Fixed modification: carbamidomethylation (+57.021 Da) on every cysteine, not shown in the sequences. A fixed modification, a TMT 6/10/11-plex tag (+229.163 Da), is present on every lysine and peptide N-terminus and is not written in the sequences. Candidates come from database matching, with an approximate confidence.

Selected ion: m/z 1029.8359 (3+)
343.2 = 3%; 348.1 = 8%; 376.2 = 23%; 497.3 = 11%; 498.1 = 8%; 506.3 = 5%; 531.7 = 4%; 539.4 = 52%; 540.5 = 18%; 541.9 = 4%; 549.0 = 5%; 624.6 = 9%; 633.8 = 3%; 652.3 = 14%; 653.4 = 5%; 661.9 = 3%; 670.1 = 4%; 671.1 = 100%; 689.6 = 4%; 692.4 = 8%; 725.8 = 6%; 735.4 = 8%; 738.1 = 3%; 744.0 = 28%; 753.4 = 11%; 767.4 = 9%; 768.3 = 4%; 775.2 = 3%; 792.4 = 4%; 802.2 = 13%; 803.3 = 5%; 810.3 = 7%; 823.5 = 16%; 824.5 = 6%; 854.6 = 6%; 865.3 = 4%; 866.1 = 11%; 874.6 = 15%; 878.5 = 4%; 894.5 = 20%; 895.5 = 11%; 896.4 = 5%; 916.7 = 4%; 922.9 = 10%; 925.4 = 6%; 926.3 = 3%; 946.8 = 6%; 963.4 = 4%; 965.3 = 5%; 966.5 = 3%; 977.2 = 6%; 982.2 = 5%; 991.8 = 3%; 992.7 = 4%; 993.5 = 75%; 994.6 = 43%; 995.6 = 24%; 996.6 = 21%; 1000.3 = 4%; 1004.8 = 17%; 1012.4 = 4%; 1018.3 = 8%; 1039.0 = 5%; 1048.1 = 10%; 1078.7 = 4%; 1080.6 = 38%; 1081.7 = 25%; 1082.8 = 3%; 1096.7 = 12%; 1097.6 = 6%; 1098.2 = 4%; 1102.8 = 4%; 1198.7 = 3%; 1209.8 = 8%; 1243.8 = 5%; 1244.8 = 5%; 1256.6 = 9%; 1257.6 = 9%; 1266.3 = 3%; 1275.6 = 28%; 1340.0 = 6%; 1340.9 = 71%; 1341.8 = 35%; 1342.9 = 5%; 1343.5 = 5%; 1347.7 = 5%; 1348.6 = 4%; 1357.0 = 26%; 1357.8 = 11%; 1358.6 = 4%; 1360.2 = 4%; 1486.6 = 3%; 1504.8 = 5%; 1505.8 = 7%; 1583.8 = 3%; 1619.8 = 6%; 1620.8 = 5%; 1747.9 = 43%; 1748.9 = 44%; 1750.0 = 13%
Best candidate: IYWMATTCTFDQPYSPEDIYK, probability 0.99
Monoisotopic mass: 3086.4811 Da | Precursor error: +1.5 ppm | Share of listed intensity explained: 72% | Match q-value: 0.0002 | Measured neutral mass: 3086.486 Da
Identified fragments:
343.2 → b1
376.2 → y1
497.3 → y6 2+
506.3 → b2
539.4 → y2
540.5 → y2 M+1
652.3 → y3
653.4 → y3 M+1
671.1 → y9 2+
692.4 → b3
744.0 → b10-H2O 2+
753.4 → b10 2+
767.4 → y4
768.3 → y4 M+1
792.4 → y11 2+
823.5 → b4
824.5 → b4 M+1
866.1 → y12 2+
874.6 → b12 2+
878.5 → y5-H2O
894.5 → b5
895.5 → b5 M+1
916.7 → y13 2+
922.9 → b13 2+
993.5 → y6
994.6 → y6 M+1
1004.8 → b14 2+
1048.1 → b15 2+
1078.7 → b7-H2O
1080.6 → y7
1081.7 → y7 M+1
1096.7 → b7 or b16 2+
1198.7 → y18 2+
1209.8 → b18-H2O 2+
1243.8 → y8
1256.6 → b8
1340.9 → y9
1341.8 → y9 M+1
1357.0 → b20 2+
1504.8 → b10
1583.8 → y11
1619.8 → b11
1620.8 → b11 M+1
1747.9 → b12
1748.9 → b12 M+1

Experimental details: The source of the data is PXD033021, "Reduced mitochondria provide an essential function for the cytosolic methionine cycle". The sample originates from Paratrimastix pyriformis. Sample conditions: material: cells; tmt channels: differential centrifugation subcellular fractions (LOPIT). The proteins had been digested by trypsin. Instrument used: Orbitrap Fusion. Fragmentation used: CID. Fragment m/z values are accurate only to about 0.5.